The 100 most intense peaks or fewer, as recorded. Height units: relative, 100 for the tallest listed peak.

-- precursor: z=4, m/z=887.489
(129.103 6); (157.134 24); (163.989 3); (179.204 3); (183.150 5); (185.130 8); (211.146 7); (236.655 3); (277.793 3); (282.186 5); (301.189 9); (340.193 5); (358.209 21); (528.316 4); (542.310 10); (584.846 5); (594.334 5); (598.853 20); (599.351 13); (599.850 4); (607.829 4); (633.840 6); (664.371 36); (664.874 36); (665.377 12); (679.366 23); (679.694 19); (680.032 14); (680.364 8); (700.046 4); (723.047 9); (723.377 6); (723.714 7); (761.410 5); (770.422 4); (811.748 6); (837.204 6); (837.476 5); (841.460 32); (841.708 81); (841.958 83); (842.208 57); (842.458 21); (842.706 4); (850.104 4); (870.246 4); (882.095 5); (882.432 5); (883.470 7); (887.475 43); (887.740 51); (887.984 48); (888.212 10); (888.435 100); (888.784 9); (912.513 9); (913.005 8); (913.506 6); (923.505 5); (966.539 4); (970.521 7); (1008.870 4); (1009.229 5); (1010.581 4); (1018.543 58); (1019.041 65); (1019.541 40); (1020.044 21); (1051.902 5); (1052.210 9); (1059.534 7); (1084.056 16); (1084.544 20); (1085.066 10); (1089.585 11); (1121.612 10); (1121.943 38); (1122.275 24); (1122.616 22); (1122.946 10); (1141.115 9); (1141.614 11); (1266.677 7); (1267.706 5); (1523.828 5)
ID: ALPLEEKTKSGIIMPDTAKEKPQEGEVVAVGPGK (fairly high)
PTMs: none | Theoretical neutral mass: 3545.9015 Da | Measured neutral mass: 3545.927 Da
Labelled peaks: [(301.189, "y3"), (358.209, "y4"), (528.316, "y6"), (912.513, "y10"), (1266.677, "y13"), (633.840, "y13++"), (1523.828, "y15"), (1018.543, "y20++"), (679.366, "y20+++"), (1084.056, "y21++"), (723.047, "y21+++"), (1121.612, "y32+++"), (841.460, "y32++++"), (185.130, "b2"), (282.186, "b3"), (1010.581, "b9"), (1267.706, "b12"), (1141.115, "b21++"), (129.103, "y1-H2O"), (837.476, "y9-H2O"), (157.134, "a2"), (723.377, "y21+++ 13C"), (723.714, "y21+++ 13C2"), (841.708, "y32++++ 13C"), (841.958, "y32++++ 13C2"), (842.208, "y32++++ 13C3"), (1019.041, "y20++ 13C"), (1019.541, "y20++ 13C2"), (1020.044, "y20++ 13C3"), (1121.943, "y32+++ 13C"), (1122.275, "y32+++ 13C2"), (1122.616, "y32+++ 13C3"), (1141.614, "b21++ 13C")]

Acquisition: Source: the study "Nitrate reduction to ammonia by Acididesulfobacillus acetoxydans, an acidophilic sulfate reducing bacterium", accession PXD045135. The sample originates from Acididesulfobacillus acetoxydans. Experimental condition: strain: DSM 29876; material: cells; medium: anoxic basal medium with glycerol and yeast extract; time: mid-exponential phase; treatment: sulfate as electron acceptor (20 mM sulfate). The proteins were cleaved with trypsin. Instrument: Orbitrap Exploris 480, HCD.